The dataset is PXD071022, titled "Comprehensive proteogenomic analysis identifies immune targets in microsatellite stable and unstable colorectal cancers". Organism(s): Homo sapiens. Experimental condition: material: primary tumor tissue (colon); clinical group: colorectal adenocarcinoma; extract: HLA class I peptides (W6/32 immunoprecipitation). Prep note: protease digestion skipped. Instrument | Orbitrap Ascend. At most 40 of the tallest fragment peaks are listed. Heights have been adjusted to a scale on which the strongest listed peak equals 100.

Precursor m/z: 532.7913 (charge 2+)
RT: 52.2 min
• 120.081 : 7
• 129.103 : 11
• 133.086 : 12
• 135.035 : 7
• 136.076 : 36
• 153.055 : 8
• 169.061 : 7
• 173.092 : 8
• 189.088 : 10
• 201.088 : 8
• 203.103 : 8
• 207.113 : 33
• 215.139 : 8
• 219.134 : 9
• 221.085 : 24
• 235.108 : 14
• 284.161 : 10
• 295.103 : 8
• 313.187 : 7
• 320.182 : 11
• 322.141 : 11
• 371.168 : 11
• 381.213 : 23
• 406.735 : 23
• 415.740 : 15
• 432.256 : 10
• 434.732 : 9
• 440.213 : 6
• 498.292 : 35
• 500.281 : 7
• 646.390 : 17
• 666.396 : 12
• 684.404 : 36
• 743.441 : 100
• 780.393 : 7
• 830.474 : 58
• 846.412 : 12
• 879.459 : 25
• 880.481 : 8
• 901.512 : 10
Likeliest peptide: YASPITAVSR
Conf.: confident
Formula: C47H77N13O15 | Calculated monoisotopic mass: 1063.5662 Da | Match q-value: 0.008 | Organism: Homo sapiens
Labelled peaks: 743.44 (y7), 830.47 (y8), 136.08 (imm. Y), 207.11 (a2), 406.74 (y8-18^2), 646.39 (y6), 415.74 (y8^2), 235.11 (b2), 322.14 (b3), 901.51 (y9), 432.26 (y4), 215.14 (internal-IT), 173.09 (internal-TA)